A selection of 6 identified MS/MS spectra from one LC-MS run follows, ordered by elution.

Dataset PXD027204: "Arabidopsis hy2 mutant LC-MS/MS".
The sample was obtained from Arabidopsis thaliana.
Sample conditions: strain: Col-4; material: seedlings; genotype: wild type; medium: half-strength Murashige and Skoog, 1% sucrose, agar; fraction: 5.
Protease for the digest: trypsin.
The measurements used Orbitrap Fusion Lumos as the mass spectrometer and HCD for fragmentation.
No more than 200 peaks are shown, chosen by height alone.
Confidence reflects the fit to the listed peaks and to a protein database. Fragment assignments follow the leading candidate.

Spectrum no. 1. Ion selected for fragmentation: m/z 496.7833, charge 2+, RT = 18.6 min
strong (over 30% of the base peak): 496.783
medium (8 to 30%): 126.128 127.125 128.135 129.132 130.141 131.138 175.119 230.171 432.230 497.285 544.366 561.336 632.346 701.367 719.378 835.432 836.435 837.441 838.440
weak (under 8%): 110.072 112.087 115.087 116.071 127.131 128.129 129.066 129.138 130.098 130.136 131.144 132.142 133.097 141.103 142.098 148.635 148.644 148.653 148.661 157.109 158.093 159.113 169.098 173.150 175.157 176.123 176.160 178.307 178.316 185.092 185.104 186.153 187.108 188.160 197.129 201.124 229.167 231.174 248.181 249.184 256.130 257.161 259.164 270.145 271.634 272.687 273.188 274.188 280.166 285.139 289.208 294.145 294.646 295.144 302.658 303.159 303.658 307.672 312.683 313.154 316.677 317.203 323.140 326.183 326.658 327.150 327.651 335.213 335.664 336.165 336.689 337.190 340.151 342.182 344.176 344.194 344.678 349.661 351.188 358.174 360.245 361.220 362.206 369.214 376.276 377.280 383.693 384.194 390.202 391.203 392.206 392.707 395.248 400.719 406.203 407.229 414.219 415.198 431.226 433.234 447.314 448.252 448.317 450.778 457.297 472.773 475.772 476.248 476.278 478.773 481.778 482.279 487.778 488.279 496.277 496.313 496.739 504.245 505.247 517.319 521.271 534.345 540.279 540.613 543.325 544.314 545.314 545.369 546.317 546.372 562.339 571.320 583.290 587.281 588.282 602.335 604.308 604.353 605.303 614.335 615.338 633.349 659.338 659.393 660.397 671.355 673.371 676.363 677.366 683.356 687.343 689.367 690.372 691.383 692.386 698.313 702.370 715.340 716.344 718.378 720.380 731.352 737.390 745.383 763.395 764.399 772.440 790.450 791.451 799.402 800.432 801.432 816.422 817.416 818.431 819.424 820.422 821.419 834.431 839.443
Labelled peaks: 175.119 y1, 274.188 y2, 361.220 y3, 448.252 y4, 561.336 y5, 676.363 y6, 317.203 b1, 432.230 b2, 545.314 b3, 632.346 b4, 719.378 b5, 157.109 y1-H2O, 158.093 y1-NH3, 257.161 y2-NH3, 344.194 y3-NH3, 431.226 y4-NH3, 543.325 y5-H2O, 544.314 y5-NH3, 659.338 y6-NH3, 414.219 b2-H2O, 614.335 b4-H2O, 701.367 b5-H2O, 800.432 b6-H2O, 289.208 a1, 517.319 a3, 604.353 a4, 691.383 a5, 487.778 parent-H2O++, 496.783 parent++, 159.113 internal SV-CO, 169.098 internal SV-H2O, 187.108 internal SV, 201.124 internal IS, 112.087 R-NH3 immonium, 230.171 tag ion, 126.128 tag reporter, 127.125 tag reporter, 127.131 tag reporter, 128.129 tag reporter, 128.135 tag reporter, 129.132 tag reporter, 129.138 tag reporter, 130.136 tag reporter, 130.141 tag reporter, 131.138 tag reporter, 131.144 tag reporter, 132.142 tag reporter isotope, 176.123 y1 isotope, 231.174 tag ion isotope, 433.234 b2 isotope, 488.279 parent-H2O++ isotope, 497.285 parent++ isotope, 546.317 b3 isotope, 562.339 y5 isotope, 615.338 b4-H2O isotope, 633.349 b4 isotope, 677.366 y6 isotope, 692.386 a5 isotope, 702.370 b5-H2O isotope, 720.380 b5 isotope, 801.432 b6-H2O isotope
Candidate: [TMT6plex]-SDISSVR
Match probability: 99%

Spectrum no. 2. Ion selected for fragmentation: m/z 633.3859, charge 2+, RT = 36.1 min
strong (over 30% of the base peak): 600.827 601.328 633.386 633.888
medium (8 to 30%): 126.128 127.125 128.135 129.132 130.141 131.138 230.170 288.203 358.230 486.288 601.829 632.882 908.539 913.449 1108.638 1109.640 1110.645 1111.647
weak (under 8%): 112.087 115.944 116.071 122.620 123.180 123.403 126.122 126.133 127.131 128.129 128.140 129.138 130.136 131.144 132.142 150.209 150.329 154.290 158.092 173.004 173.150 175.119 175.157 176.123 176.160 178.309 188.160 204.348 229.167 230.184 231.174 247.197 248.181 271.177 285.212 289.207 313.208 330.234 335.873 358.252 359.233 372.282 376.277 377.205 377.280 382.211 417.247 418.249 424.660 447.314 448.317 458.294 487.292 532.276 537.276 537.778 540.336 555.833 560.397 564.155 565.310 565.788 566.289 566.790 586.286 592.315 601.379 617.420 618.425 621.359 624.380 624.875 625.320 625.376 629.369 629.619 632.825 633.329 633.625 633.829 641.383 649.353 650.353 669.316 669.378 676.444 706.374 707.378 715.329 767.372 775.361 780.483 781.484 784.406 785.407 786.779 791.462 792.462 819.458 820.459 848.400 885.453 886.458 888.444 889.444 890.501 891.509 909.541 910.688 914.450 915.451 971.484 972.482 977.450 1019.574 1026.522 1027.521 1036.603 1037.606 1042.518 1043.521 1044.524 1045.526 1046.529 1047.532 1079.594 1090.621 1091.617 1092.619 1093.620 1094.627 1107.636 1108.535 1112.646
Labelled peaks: 376.277 y1, 447.314 y2, 560.397 y3, 617.420 y4, 780.483 y5, 908.539 y6, 358.230 b1, 486.288 b2, 649.353 b3, 706.374 b4, 819.458 b5, 890.501 b6, 891.509 y6-NH3, 330.234 a1, 458.294 a2, 621.359 a3, 791.462 a5, 624.380 parent-H2O++, 624.875 parent-NH3++, 633.386 parent++, 230.170 tag ion, 126.122 tag reporter, 126.128 tag reporter, 126.133 tag reporter, 127.125 tag reporter, 127.131 tag reporter, 128.129 tag reporter, 128.135 tag reporter, 128.140 tag reporter, 129.132 tag reporter, 129.138 tag reporter, 130.136 tag reporter, 130.141 tag reporter, 131.138 tag reporter, 131.144 tag reporter, 132.142 tag reporter isotope, 231.174 tag ion isotope, 359.233 b1 isotope, 377.280 y1 isotope, 448.317 y2 isotope, 487.292 b2 isotope, 618.425 y4 isotope, 625.376 parent-NH3++ isotope, 633.888 parent++ isotope, 650.353 b3 isotope, 707.378 b4 isotope, 781.484 y5 isotope, 792.462 a5 isotope, 820.459 b5 isotope, 909.541 y6 isotope
Candidate: [TMT6plex]-QQYGLAK[TMT6plex]
Match probability: 99%

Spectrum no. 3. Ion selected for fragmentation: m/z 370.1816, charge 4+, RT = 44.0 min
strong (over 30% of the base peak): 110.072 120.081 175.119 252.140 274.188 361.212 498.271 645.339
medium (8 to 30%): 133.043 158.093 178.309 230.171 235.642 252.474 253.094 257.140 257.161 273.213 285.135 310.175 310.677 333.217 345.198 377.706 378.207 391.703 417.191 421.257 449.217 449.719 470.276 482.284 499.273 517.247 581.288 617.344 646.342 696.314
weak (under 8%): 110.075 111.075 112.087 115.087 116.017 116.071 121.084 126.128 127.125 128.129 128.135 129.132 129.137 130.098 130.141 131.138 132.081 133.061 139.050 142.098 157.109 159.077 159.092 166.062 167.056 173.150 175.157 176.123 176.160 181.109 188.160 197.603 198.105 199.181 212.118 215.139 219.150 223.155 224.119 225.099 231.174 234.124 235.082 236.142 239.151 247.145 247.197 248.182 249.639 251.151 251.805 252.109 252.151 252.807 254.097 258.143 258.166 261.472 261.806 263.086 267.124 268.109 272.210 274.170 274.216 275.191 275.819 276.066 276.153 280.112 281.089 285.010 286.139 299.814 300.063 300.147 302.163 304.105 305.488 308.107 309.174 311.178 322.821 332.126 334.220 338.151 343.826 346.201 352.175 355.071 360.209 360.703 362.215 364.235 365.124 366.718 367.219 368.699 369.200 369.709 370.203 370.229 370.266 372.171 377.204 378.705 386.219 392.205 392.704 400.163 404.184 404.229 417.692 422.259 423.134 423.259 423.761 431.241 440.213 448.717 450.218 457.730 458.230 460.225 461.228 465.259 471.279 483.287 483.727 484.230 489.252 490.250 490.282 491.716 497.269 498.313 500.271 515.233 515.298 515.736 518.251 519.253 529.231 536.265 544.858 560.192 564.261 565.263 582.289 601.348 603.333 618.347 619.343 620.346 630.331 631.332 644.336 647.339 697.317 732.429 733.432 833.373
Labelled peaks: 175.119 y1, 274.188 y2, 421.257 y3, 581.288 y4, 696.314 y5, 833.373 y6, 417.191 y6++, 361.212 b1, 498.271 b2, 249.639 b2++, 645.339 b3, 391.703 b4++, 261.472 b4+++, 449.217 b5++, 299.814 b5+++, 529.231 b6++, 157.109 y1-H2O, 158.093 y1-NH3, 257.161 y2-NH3, 404.229 y3-NH3, 564.261 y4-NH3, 440.213 b5-H2O++, 333.217 a1, 470.276 a2, 617.344 a3, 219.150 internal FV-CO, 225.099 internal HD-CO, 247.145 internal FV, 253.094 internal HD, 257.140 internal HF-CO, 276.066 internal DC[Carbamidomethyl], 280.112 internal C[Carbamidomethyl]F-CO, 285.135 internal HF, 308.107 internal C[Carbamidomethyl]F, 400.163 internal FHD, 423.134 internal DC[Carbamidomethyl]F, 560.192 internal FHDC[Carbamidomethyl], 110.072 H immonium, 112.087 R-NH3 immonium, 120.081 F immonium, 133.043 C(cam) immonium, 230.171 tag ion, 126.128 tag reporter, 127.125 tag reporter, 128.129 tag reporter, 128.135 tag reporter, 129.132 tag reporter, 129.137 tag reporter, 130.141 tag reporter, 131.138 tag reporter, 111.075 H immonium isotope, 121.084 F immonium isotope, 176.123 y1 isotope, 231.174 tag ion isotope, 254.097 internal HD isotope, 258.143 internal HF-CO isotope, 258.166 y2-NH3 isotope, 261.806 b4+++ isotope, 275.191 y2 isotope, 286.139 internal HF isotope, 300.147 b5+++ isotope, 334.220 a1 isotope, 362.215 b1 isotope, 392.205 b4++ isotope, 392.704 b4++ 2nd isotope, 417.692 y6++ isotope, 422.259 y3 isotope, 423.259 y3 2nd isotope, 449.719 b5++ isotope, 450.218 b5++ 2nd isotope, 471.279 a2 isotope, 499.273 b2 isotope, 565.263 y4-NH3 isotope, 582.289 y4 isotope, 618.347 a3 isotope, 646.342 b3 isotope, 697.317 y5 isotope
Candidate: [TMT6plex]-MHFHDC[Carbamidomethyl]FVR
Match probability: 99%

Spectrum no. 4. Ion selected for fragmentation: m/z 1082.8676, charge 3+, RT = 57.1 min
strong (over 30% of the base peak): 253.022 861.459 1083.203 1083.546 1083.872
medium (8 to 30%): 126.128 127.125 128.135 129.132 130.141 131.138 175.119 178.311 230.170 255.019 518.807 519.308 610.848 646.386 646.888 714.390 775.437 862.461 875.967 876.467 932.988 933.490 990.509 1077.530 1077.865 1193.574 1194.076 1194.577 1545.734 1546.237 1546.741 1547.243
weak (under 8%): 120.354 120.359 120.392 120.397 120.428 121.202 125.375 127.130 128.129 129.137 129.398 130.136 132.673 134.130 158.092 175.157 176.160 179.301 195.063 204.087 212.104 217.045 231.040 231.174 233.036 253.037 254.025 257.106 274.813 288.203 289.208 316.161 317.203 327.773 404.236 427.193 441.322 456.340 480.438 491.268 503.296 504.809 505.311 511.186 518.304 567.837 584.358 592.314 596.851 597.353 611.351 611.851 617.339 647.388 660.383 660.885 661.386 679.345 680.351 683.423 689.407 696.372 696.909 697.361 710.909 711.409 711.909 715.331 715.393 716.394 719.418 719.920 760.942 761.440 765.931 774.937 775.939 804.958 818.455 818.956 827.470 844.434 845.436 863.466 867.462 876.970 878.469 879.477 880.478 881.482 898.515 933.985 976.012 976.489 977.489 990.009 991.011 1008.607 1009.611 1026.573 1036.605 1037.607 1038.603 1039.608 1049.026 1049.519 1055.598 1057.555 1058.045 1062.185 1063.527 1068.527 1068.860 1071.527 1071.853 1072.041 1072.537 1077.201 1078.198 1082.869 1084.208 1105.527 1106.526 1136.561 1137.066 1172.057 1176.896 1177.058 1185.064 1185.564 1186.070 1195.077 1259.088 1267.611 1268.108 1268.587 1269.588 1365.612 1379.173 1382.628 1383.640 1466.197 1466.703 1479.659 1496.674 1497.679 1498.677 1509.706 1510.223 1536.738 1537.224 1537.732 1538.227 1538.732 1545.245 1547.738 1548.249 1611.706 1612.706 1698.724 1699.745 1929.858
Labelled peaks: 175.119 y1, 288.203 y2, 503.296 y4, 617.339 y5, 714.390 y6, 861.459 y7, 976.489 y8, 1105.527 y9, 1268.587 y10, 1382.628 y11, 1496.674 y12, 1611.706 y13, 1698.724 y14, 317.203 b1, 404.236 b2, 491.268 b3, 592.314 b4, 679.345 b5, 1036.605 b6, 518.807 b6++, 610.848 b8++, 660.383 b9++, 710.909 b10++, 774.937 b11++, 818.455 b12++, 875.967 b13++, 932.988 b14++, 990.009 b15++, 1193.574 b18++, 1536.738 b24++, 158.092 y1-NH3, 696.372 y6-H2O, 697.361 y6-NH3, 844.434 y7-NH3, 1365.612 y11-NH3, 1479.659 y12-NH3, 765.931 b11-H2O++, 867.462 b13-NH3++, 1185.064 b18-NH3++, 289.208 a1, 1008.607 a6, 1077.201 parent-NH3+++, 1082.869 parent+++, 212.104 internal PN, 427.193 internal PNSQ, 230.170 tag ion, 126.128 tag reporter, 127.125 tag reporter, 127.130 tag reporter, 128.129 tag reporter, 128.135 tag reporter, 129.132 tag reporter, 129.137 tag reporter, 130.136 tag reporter, 130.141 tag reporter, 131.138 tag reporter, 231.174 tag ion isotope, 519.308 b6++ isotope, 611.351 b8++ isotope, 611.851 b8++ 2nd isotope, 660.885 b9++ isotope, 661.386 b9++ 2nd isotope, 680.351 b5 isotope, 711.409 b10++ isotope, 711.909 b10++ 2nd isotope, 715.393 y6 isotope, 716.394 y6 2nd isotope, 775.437 b11++ isotope, 775.939 b11++ 2nd isotope, 818.956 b12++ isotope, 845.436 y7-NH3 isotope, 862.461 y7 isotope, 863.466 y7 2nd isotope, 876.467 b13++ isotope, 876.970 b13++ 2nd isotope, 933.490 b14++ isotope, 933.985 b14++ 2nd isotope, 977.489 y8 isotope, 1009.611 a6 isotope, 1037.607 b6 isotope, 1038.603 b6 2nd isotope, 1077.530 parent-NH3+++ isotope, 1077.865 parent-NH3+++ 2nd isotope, 1078.198 parent-NH3+++ 3rd isotope, 1106.526 y9 isotope, 1185.564 b18-NH3++ isotope, 1186.070 b18-NH3++ 2nd isotope, 1194.076 b18++ isotope, 1194.577 b18++ 2nd isotope, 1195.077 b18++ 3rd isotope, 1269.588 y10 isotope, 1383.640 y11 isotope, 1497.679 y12 isotope, 1498.677 y12 2nd isotope, 1612.706 y13 isotope
Candidate: [TMT6plex]-SSSTSK[TMT6plex]PSVTQSDNNYEDFPNSQIR
Match probability: 99%

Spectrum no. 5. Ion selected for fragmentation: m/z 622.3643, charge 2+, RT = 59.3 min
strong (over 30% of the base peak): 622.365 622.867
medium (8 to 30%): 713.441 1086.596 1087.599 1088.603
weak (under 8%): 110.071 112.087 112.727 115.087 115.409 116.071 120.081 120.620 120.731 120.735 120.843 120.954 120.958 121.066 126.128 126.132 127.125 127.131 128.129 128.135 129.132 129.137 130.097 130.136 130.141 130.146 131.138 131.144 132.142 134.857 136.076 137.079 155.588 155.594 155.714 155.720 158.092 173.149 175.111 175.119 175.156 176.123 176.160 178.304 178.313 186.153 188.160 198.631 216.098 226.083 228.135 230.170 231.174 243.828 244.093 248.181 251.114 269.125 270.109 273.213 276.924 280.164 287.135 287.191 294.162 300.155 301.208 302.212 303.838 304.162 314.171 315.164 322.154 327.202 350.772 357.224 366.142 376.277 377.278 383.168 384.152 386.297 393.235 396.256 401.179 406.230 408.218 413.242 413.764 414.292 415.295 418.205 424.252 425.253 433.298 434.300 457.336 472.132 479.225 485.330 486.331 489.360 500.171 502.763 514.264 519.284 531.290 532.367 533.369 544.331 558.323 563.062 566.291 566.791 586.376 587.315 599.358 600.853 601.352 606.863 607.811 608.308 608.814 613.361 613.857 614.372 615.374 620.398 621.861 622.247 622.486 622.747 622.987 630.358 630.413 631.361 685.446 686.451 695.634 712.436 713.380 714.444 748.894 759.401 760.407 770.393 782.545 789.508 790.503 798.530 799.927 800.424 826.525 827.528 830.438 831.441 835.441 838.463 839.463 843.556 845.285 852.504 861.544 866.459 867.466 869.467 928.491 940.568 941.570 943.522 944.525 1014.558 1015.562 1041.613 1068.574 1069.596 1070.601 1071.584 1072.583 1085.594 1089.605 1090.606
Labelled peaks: 175.119 y1, 304.162 y2, 418.205 y3, 531.290 y4, 630.358 y5, 759.401 y6, 830.438 y7, 943.522 y8, 301.208 b1, 414.292 b2, 485.330 b3, 614.372 b4, 713.441 b5, 826.525 b6, 940.568 b7, 158.092 y1-NH3, 287.135 y2-NH3, 401.179 y3-NH3, 514.264 y4-NH3, 273.213 a1, 386.297 a2, 457.336 a3, 586.376 a4, 685.446 a5, 798.530 a6, 613.361 parent-H2O++, 622.365 parent++, 216.098 internal NE-CO, 226.083 internal NE-H2O, 228.135 internal IN, 244.093 internal NE, 300.155 internal AEV, 314.171 internal LAE, 327.202 internal VIN, 413.242 internal LAEV, 112.087 R-NH3 immonium, 230.170 tag ion, 126.128 tag reporter, 126.132 tag reporter, 127.125 tag reporter, 127.131 tag reporter, 128.129 tag reporter, 128.135 tag reporter, 129.132 tag reporter, 129.137 tag reporter, 130.136 tag reporter, 130.141 tag reporter, 130.146 tag reporter, 131.138 tag reporter, 131.144 tag reporter, 132.142 tag reporter isotope, 176.123 y1 isotope, 231.174 tag ion isotope, 302.212 b1 isotope, 415.295 b2 isotope, 486.331 b3 isotope, 615.374 b4 isotope, 622.867 parent++ isotope, 631.361 y5 isotope, 686.451 a5 isotope, 714.444 b5 isotope, 760.407 y6 isotope, 827.528 b6 isotope, 831.441 y7 isotope, 941.570 b7 isotope, 944.525 y8 isotope
Candidate: [TMT6plex]-ALAEVINER
Match probability: 99%

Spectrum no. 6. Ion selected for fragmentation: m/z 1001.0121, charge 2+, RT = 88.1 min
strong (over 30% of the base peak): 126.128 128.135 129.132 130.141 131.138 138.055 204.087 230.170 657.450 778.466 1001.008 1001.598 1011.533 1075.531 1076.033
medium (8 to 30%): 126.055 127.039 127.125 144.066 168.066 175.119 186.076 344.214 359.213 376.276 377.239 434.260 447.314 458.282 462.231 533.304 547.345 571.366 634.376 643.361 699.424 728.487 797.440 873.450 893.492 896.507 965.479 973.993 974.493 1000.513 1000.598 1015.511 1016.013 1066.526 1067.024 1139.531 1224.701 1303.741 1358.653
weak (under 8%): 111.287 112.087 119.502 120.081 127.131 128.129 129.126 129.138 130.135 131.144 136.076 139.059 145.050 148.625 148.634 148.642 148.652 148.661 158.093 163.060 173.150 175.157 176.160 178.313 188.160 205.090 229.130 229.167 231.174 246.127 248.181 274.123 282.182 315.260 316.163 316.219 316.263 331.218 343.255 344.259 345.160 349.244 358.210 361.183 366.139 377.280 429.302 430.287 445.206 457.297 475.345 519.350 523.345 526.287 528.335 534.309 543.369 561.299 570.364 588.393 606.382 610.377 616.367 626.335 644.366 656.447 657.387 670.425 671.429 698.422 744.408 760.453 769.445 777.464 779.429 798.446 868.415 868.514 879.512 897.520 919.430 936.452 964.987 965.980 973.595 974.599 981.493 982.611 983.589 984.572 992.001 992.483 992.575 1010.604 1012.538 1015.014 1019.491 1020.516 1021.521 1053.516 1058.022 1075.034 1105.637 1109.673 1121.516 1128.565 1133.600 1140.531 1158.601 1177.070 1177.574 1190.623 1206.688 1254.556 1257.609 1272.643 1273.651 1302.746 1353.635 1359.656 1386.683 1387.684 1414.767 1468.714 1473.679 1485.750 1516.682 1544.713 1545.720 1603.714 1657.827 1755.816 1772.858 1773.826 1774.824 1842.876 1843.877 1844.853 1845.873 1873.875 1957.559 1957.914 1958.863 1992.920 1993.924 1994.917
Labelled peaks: 175.119 y1, 533.304 y5, 868.415 y8, 981.493 y9, 1128.565 y10, 1257.609 y11, 1358.653 y12, 1473.679 y13, 1544.713 y14, 344.214 b1, 457.297 b2, 528.335 b3, 643.361 b4, 744.408 b5, 873.450 b6, 1020.516 b7, 1133.600 b8, 1190.623 b9, 1468.714 b11, 158.093 y1-NH3, 229.130 y2-NH3, 316.163 y3-NH3, 626.335 b4-NH3, 316.219 a1, 429.302 a2, 992.001 parent-H2O++, 1001.008 parent++, 112.087 R-NH3 immonium, 120.081 F immonium, 136.076 Y immonium, 230.170 tag ion, 126.128 tag reporter, 127.125 tag reporter, 127.131 tag reporter, 128.129 tag reporter, 128.135 tag reporter, 129.126 tag reporter, 129.132 tag reporter, 129.138 tag reporter, 130.135 tag reporter, 130.141 tag reporter, 131.138 tag reporter, 131.144 tag reporter, 231.174 tag ion isotope, 534.309 y5 isotope, 644.366 b4 isotope, 1021.521 b7 isotope, 1359.656 y12 isotope, 1545.720 y14 isotope
Candidate: [TMT6plex]-NIADTEFLGYDSLSAR
Match probability: 99%
Further peaks fit a co-eluting peptide: [TMT6plex]-EVIQPTIVDPASFK[TMT6plex] [z=2] - 376.276 y1, 458.282 b2, 523.345 y2, 571.366 b3, 610.377 y3, 699.424 b4, 778.466 y5, 893.492 y6, 897.520 b6, 1010.604 b7, 1105.637 y8, 1109.673 b8, 1206.688 y9, 1224.701 b9, 1303.741 y10